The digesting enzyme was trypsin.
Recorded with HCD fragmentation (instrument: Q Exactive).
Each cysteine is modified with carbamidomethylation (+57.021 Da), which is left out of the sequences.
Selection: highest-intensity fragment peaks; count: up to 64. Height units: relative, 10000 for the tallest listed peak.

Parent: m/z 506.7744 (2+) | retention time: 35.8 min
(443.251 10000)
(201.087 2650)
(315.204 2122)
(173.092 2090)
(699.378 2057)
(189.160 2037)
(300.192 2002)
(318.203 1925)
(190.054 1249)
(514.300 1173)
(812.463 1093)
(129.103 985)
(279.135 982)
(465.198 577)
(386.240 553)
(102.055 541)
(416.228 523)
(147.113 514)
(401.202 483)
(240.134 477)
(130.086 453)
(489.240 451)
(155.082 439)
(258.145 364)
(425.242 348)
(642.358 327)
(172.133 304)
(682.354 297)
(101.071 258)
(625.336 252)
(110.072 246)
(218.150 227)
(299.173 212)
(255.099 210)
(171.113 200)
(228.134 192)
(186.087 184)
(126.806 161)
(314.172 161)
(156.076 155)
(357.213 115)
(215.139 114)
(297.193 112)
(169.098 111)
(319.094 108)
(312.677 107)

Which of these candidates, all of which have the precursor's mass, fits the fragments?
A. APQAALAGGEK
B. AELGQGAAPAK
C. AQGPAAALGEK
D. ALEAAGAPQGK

Candidate B, AELGQGAAPAK.

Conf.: 99%
Identified fragments:
ion	m/z
imm Q	101.07
imm E	102.06
y1-H2O	129.10
y1-NH3	130.09
y1	147.11
a2	173.09
b2	201.09
y2	218.15
internal-AAP	240.13
y3-H2O	297.19
internal-LGQ	299.17
b3	314.17
y3	315.20
y4	386.24
y6	514.30
y7-NH3	625.34
y7	642.36
y8-NH3	682.35
y8	699.38
y9	812.46